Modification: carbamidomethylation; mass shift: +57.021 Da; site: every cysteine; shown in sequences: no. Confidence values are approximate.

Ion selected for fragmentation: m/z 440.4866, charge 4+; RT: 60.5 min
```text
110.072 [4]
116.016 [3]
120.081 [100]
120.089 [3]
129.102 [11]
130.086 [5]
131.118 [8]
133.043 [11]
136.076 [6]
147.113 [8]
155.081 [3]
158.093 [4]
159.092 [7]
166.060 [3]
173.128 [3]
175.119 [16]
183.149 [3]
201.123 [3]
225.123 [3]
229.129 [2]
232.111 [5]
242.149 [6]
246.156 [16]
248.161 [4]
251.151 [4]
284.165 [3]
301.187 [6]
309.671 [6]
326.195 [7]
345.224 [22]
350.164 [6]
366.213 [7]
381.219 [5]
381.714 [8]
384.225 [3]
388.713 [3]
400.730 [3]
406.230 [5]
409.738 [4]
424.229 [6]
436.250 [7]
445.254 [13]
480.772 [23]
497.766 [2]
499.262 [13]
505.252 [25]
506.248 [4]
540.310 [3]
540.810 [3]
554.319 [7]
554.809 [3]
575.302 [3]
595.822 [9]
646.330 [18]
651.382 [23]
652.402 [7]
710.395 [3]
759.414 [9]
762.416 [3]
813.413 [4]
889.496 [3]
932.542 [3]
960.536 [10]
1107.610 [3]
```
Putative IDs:
- IHLRNPSAAFFCVAR [very high]
Modifications: only the fixed ones
Chemical formula: C79H123N25O19S
Explained intensity: 51%
Bond coverage: 9 of 14
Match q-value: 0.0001
Protein's organism: Homo sapiens
Measured neutral mass: 1757.917 Da
Matched peaks: 110.072 imm H; 120.081 imm F; 133.043 imm C(cam); 158.093 y1-NH3; 175.119 y1; 229.129 y2-NH3; 246.156 y2; 251.151 b2; 345.224 y3; 400.730 b7-H2O++; 409.738 b7++; 436.250 b8-H2O++; 445.254 b8++; 480.772 b9++; 505.252 y4; 889.496 b8; 932.542 a9; 960.536 b9; 1107.610 b10

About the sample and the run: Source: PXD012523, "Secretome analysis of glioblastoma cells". Source species: Homo sapiens. Conditioned medium filtered and concentrated (10 kDa), ethanol-precipitated, trypsin in-solution digest, SPE desalting; 1 µg peptide on nano-RSLC C18 50 cm, 180 min gradient, Q Exactive Plus, DDA top15 HCD. Recorded for this sample: strain: LN308 glioblastoma cell line; material: conditioned medium (secretome); medium: serum-free DMEM; extract: ethanol-precipitated proteins, tryptic digest. enzyme=trypsin. Fragmentation type: HCD.